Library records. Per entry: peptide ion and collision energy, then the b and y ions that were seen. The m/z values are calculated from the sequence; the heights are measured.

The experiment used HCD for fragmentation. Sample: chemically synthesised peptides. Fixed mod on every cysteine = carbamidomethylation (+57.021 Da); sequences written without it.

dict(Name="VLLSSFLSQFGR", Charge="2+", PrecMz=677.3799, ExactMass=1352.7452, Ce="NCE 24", mzs=[175.119,213.160,232.140,326.244,379.209,413.276,427.730,471.246,500.308,507.267,514.762,571.304,594.299,627.846,647.376,707.383,760.460,847.492,854.452,941.484,975.551,1028.516,1122.619,1141.600,1179.641,1254.684], intensities=[2.9,100.0,11.8,25.8,16.5,11.9,0.7,4.0,3.4,14.6,2.4,34.8,59.7,6.2,11.4,42.3,7.0,1.2,36.0,44.7,2.6,93.9,2.3,73.2,0.5,3.4], label=["y1","b2","y2","b3","y3","b4","y7 2+","y8 2+","b5","y4","y9 2+","y10 2+","y5","y11 2+","b6","y6","b7","b8","y7","y8","b9","y9","b10","y10","b11","y11"])

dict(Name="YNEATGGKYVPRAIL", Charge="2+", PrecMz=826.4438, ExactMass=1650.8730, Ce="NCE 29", mzs=[245.186,278.114,407.156,472.324,478.193,480.305,537.327,569.377,579.241,587.851,623.369,636.262,668.445,668.836,687.891,693.284,704.354,744.912,760.896,821.379,831.509,959.604,984.442,1016.625,1073.647,1083.510,1174.694,1245.731,1374.774], intensities=[1.6,44.2,41.2,3.1,16.1,1.3,6.0,100.0,7.7,25.3,36.3,2.9,33.0,8.6,39.5,3.2,11.0,32.3,29.3,8.1,66.4,13.8,14.4,26.2,72.9,26.2,65.4,29.2,15.5], label=["y2","b2","b3","y4","b4","y8 2+","y10 2+","y5","b5","y11 2+","y12 2+","b6","y6","b12 2+","y13 2+","b7","b13 2+","y14 2+","b14 2+","b8","y7","y8","b9","y9","y10","b10","y11","y12","y13"])

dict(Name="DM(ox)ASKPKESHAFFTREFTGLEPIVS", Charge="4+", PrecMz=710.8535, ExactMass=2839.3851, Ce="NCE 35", mzs=[106.050,205.118,263.070,334.107,415.255,421.139,564.261,599.780,673.314,709.670,728.677,746.848,766.372,807.425,809.386,841.737,903.424,1092.513,1149.055,1213.576], intensities=[30.0,61.7,21.4,8.7,6.5,11.6,13.7,20.6,9.6,5.4,51.3,3.9,44.3,2.8,100.0,25.3,4.6,19.4,14.4,30.3], label=["y1","y2","b2","b3","y4","b4","b10 2+","b11 2+","b12 2+","b18 3+","b19 3+","b13 2+","b20 3+","y21 3+","b21 3+","b22 3+","b8","b19 2+","b20 2+","b21 2+"])

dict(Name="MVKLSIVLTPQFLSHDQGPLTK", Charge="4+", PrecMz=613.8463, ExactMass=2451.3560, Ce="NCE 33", mzs=[147.113,231.116,248.160,386.243,442.786,448.235,472.295,489.925,491.751,493.309,515.319,523.607,548.293,559.327,621.828,643.377,672.411,685.857,734.383,758.404,771.480,784.907,841.449,884.564,895.463,982.495,985.611,1095.579,1242.648], intensities=[12.9,3.8,9.0,2.8,3.1,3.8,3.7,35.4,4.5,4.7,8.2,6.7,4.0,5.9,20.3,10.5,17.2,8.1,100.0,11.0,22.9,20.3,7.8,7.4,6.3,16.3,3.8,8.8,8.6], label=["y1","b2","y2","b7 2+","b8 2+","y8 2+","b4","y13 3+","y9 2+","b9 2+","y5","y14 3+","y10 2+","b5","y11 2+","y6","b6","y12 2+","y13 2+","y7","b7","y14 2+","y15 2+","b8","y8","y9","b9","y10","y11"])

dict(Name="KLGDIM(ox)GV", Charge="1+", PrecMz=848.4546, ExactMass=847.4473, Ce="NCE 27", mzs=[242.186,299.208,322.143,414.235,435.227,527.319,550.254,607.276,674.354,720.360,731.376], intensities=[3.2,5.6,32.0,77.4,16.4,100.0,2.6,15.1,40.9,25.0,12.9], label=["b2","b3","y3","b4","y4","b5","y5","y6","b6","y7","b7"])

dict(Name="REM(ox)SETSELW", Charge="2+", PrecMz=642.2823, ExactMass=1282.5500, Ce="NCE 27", mzs=[205.097,286.151,318.181,325.134,375.658,433.186,447.224,483.695,520.218,534.256,540.237,635.304,649.261,750.309,837.341,966.383,1079.467], intensities=[59.0,0.5,24.1,0.6,2.9,1.4,0.6,3.2,1.0,0.5,2.3,0.8,6.8,13.1,9.7,100.0,94.2], label=["y1","b2","y2","b5 2+","b6 2+","b3","y3","b8 2+","b4","y4","b9 2+","y5","b5","b6","b7","b8","b9"])

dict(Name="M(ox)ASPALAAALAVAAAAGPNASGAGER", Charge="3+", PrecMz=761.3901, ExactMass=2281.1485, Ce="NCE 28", mzs=[175.119,219.080,306.112,361.183,429.707,474.202,489.242,576.274,600.292,647.311,658.323,729.360,800.397,858.406,913.481,915.428,984.518,986.465,1057.502,1083.587,1128.539,1199.576], intensities=[5.6,21.6,11.7,4.9,15.3,3.8,4.9,5.1,4.4,5.8,5.7,5.8,12.9,55.3,9.1,100.0,22.3,46.0,21.7,6.4,16.6,12.3], label=["y1","b2","b3","y3","y9 2+","b5","y5","y6","y14 2+","y7","b7","b8","b9","y9","b10","y10","b11","y11","y12","b12","y13","y14"])

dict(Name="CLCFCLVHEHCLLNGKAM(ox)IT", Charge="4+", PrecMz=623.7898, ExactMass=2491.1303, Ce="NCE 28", mzs=[120.066,274.122,434.153,506.203,543.898,545.735,579.317,581.221,581.593,584.636,636.339,678.786,681.312,687.002,740.346,750.381,758.801,770.374,815.343,819.908,863.466,871.885,876.450,956.466], intensities=[64.6,94.9,37.5,72.9,11.4,9.0,8.0,9.4,8.3,6.5,50.0,68.4,8.1,9.4,53.5,100.0,72.3,25.1,41.4,16.8,35.4,10.3,16.0,9.2], label=["y1","b2","b3","b11 3+","b12 3+","b8 2+","y5","b4","b13 3+","y15 3+","y6","b10 2+","b16 3+","y17 3+","y18 3+","y7","b11 2+","y13 2+","b12 2+","y14 2+","y8","b13 2+","y15 2+","y16 2+"])

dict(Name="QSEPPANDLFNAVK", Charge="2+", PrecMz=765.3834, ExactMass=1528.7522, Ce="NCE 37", mzs=[147.113,216.098,246.181,317.218,345.140,431.261,442.193,544.790,578.330,593.317,691.414,806.441,839.353,920.484,952.437,991.521,1088.573,1185.626,1314.669,1401.701], intensities=[69.3,56.9,39.6,25.3,41.2,40.7,1.2,43.3,42.3,100.0,35.4,21.9,1.8,40.5,1.9,36.3,77.1,80.4,2.1,2.3], label=["y1","b2","y2","y3","b3","y4","b4","y10 2+","y5","y11 2+","y6","y7","b8","y8","b9","y9","y10","y11","y12","y13"])

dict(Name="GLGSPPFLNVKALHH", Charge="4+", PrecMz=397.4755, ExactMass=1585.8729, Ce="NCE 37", mzs=[156.077,171.113,228.134,293.136,303.180,315.166,352.714,392.561,406.220,409.735,412.219,424.912,466.277,477.257,539.811,588.338,605.352,704.420,818.463,931.547,1078.616], intensities=[100.0,25.9,21.6,14.8,2.5,8.7,1.7,0.9,6.1,4.0,5.4,0.7,3.7,14.9,2.7,3.5,15.5,5.5,7.9,3.8,0.8], label=["y1","b2","b3","y2","y5 2+","b4","y6 2+","y10 3+","y3","y7 2+","b5","y11 3+","y8 2+","y4","y9 2+","y10 2+","y5","y6","y7","y8","y9"])